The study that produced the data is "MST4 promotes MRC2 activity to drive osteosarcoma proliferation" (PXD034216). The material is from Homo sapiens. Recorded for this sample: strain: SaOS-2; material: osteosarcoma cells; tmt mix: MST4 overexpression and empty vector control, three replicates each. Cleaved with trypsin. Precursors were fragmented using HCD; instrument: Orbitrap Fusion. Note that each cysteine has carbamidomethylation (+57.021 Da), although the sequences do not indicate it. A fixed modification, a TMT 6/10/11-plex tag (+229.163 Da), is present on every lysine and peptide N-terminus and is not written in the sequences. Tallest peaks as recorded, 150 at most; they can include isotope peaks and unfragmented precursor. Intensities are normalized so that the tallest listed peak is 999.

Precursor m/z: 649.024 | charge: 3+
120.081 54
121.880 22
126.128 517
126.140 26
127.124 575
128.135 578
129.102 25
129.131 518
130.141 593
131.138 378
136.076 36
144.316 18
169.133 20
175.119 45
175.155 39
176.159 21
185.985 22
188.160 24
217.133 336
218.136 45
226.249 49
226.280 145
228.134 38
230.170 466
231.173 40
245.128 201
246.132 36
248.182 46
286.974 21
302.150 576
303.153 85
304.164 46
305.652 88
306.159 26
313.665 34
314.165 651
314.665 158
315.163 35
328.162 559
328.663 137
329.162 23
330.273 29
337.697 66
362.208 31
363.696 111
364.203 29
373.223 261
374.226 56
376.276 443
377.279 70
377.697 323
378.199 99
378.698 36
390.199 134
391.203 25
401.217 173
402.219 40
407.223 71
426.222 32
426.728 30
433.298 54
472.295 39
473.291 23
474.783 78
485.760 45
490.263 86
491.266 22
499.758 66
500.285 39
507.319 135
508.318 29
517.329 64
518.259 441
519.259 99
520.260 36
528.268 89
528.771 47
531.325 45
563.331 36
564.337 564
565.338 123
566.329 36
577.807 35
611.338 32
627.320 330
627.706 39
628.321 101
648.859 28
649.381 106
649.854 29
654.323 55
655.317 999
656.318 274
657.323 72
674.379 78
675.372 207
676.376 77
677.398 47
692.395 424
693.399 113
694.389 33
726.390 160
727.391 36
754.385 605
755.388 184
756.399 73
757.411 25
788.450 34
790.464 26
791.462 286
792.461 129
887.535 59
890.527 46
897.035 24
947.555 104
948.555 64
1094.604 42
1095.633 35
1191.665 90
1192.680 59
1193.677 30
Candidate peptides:
#1 CQHVPFGVVQGMK (0.99)
Modified residues: only the fixed ones | Formula: C81[13C]8H143N21[15N]2O21S2 | Theoretical neutral mass: 1944.0479 Da | Explained intensity: 79% | Bonds covered: 12 of 12 | Source protein: Probable arginine--tRNA ligase, mitochondrial (RARS2, Q5T160) | Location: 372-384 | Species: Homo sapiens | Order not shown by the fragments: none
Peak annotations: 376.276 (y1), 507.319 (y2), 564.337 (y3), 692.395 (y4), 791.462 (y5), 890.527 (y6), 947.555 (y7), 1191.665 (y9), 390.199 (b1), 518.259 (b2), 655.317 (b3), 328.162 (b3++), 754.385 (b4), 377.697 (b4++), 426.222 (b5++), 499.758 (b6++), 528.268 (b7++), 577.807 (b8++), 675.372 (y4-NH3), 362.208 (a1), 490.263 (a2), 627.320 (a3), 726.390 (a4), 217.133 (PF-CO internal), 228.134 (VQ internal), 245.128 (PF internal), 302.150 (PFG internal), 304.164 (FGV internal), 401.217 (VPFG internal), 500.285 (PFGVV internal), 120.081 (imm(F)), 230.170 (whole tag), 126.128 (reporter), 127.124 (reporter), 128.135 (reporter), 129.131 (reporter), 130.141 (reporter), 131.138 (reporter), 218.136 (PF-CO internal 13C), 231.173 (whole tag 13C), 246.132 (PF internal 13C), 303.153 (PFG internal 13C), 328.663 (b3++ 13C), 329.162 (b3++ 13C2), 377.279 (y1 13C), 378.199 (b4++ 13C), 378.698 (b4++ 13C2), 391.203 (b1 13C), 402.219 (VPFG internal 13C), 426.728 (b5++ 13C), 491.266 (a2 13C), 508.318 (y2 13C), 519.259 (b2 13C), 520.260 (b2 13C2), 528.771 (b7++ 13C), 565.338 (y3 13C), 628.321 (a3 13C), 656.318 (b3 13C), 657.323 (b3 13C2), 676.376 (y4-NH3 13C), 693.399 (y4 13C), 727.391 (a4 13C), 755.388 (b4 13C), 792.461 (y5 13C), 948.555 (y7 13C)